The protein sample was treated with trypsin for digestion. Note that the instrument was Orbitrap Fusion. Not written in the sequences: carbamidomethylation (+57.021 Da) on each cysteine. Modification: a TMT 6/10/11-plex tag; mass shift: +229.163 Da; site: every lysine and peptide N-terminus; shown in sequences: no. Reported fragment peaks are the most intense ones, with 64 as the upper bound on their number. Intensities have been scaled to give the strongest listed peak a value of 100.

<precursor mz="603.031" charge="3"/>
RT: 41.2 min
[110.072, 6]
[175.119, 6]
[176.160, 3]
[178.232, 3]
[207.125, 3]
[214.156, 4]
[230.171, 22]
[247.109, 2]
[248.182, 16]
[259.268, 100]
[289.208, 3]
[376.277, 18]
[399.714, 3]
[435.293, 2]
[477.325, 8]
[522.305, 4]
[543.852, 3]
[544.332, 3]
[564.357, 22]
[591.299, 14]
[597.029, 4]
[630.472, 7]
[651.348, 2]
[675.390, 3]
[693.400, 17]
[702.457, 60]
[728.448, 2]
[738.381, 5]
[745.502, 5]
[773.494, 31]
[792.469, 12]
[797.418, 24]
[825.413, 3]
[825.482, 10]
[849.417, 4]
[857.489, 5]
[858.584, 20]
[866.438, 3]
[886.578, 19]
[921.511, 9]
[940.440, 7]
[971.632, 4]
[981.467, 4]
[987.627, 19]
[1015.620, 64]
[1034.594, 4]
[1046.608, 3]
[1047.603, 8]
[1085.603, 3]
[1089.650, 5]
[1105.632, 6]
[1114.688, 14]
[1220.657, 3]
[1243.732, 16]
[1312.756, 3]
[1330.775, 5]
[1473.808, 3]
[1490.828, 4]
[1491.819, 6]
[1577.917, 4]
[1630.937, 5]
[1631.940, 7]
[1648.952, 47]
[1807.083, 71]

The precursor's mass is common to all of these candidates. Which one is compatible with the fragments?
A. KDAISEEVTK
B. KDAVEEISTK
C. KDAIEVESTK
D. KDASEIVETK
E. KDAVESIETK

It's C: KDAIEVESTK.

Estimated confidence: 0.99
Ion assignments: 230.171 tag ion; 376.277 y(1)+; 477.325 y(2)+; 564.357 y(3)+; 597.029 p-H2O+++; 675.390 y(4)-H2O+; 693.400 y(4)+; 702.457 b(2)+; 745.502 a(3)+; 773.494 b(3)+; 792.469 y(5)+; 858.584 a(4)+; 886.578 b(4)+; 921.511 y(6)+; 987.627 a(5)+; 1015.620 b(5)+; 1034.594 y(7)+; 1105.632 y(8)+; 1114.688 b(6)+; 1220.657 y(9)+; 1243.732 b(7)+; 1312.756 b(8)-H2O+; 1330.775 b(8)+; 1807.083 p+